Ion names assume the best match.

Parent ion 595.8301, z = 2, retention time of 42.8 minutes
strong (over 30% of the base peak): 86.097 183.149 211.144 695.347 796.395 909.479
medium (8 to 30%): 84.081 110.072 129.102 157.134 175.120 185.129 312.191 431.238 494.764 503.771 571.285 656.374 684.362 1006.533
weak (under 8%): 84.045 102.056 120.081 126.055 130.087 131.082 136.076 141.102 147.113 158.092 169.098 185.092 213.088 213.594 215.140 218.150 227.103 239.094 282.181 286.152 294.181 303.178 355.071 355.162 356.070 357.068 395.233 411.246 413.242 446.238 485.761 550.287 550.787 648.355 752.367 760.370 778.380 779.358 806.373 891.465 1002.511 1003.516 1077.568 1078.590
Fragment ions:
- 84.045: immonium Q-NH3
- 86.097: immonium L/I
- 136.076: immonium Y
- 141.102: internal AP-CO
- 157.134: a2+
- 158.092: y1-NH3+
- 169.098: internal AP
- 175.120: y1+
- 183.149: internal PL-CO
- 185.129: b2+
- 211.144: internal PL
- 215.140: internal LT
- 282.181: b3+
- 286.152: y2-NH3+
- 294.181: internal PLT-H2O
- 303.178: y2+
- 312.191: internal PLT
- 413.242: internal PLTT
- 431.238: y3+
- 446.238: y7-H2O++
- 494.764: y8-H2O++
- 503.771: y8++
- 695.347: y5+
- 778.380: y6-H2O+
- 796.395: y6+
- 891.465: y7-H2O+
- 909.479: y7+
- 1006.533: y8+
- 1077.568: y9+
Peptide call: IAPLTTYQQR
Estimated confidence: 0.99
Mods: none
Molecular formula: C53H87N15O16
Calculated monoisotopic mass: 1189.6455 Da
Error: +0.1 ppm
Bond coverage: 8 of 9
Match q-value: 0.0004
Protein match: Counting factor associated protein D (DPMN_137614, A0A9D4JHU1)
Taxon: Dreissena polymorpha

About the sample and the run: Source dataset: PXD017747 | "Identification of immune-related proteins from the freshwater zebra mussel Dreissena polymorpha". Biological source: Dreissena polymorpha. The enzyme used for digestion was trypsin. What were the spectra measured on? Q Exactive HF.